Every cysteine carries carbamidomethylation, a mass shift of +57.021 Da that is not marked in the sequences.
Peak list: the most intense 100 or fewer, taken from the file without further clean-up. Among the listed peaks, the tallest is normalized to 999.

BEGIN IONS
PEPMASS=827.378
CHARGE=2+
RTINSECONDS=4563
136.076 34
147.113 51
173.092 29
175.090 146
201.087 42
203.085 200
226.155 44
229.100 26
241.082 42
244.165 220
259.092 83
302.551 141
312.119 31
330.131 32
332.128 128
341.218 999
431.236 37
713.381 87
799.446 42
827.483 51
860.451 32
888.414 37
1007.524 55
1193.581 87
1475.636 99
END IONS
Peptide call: MAEEADFFGDTVPPK, very strong, 99%
Elemental formula: C74H108N16O25S
Calculated mass: 1652.7392 Da
Backbone bonds with an ion: 9 of 14
Precursor neutral mass: 1652.741 Da
Explained peaks: y3 = 341.218 | y2 = 244.165 | b2 = 203.085 | a2 = 175.090 | b3 = 332.128 | y11 = 1193.581 | y7 = 713.381 | int EE = 259.092 | y9 = 1007.524 | y1 = 147.113 | y2-H2O = 226.155 | int AE = 201.087 | int EE-H2O = 241.082 | y8 = 860.451 | int AEE = 330.131 | int AEE-H2O = 312.119 | int AE-CO = 173.092

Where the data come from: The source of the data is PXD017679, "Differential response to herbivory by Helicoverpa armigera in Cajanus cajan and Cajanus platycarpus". The sample material stems from Cajanus cajan. Recorded for this sample: material: leaf. Protein digestion was performed with trypsin. Acquisition was done on Q Exactive HF.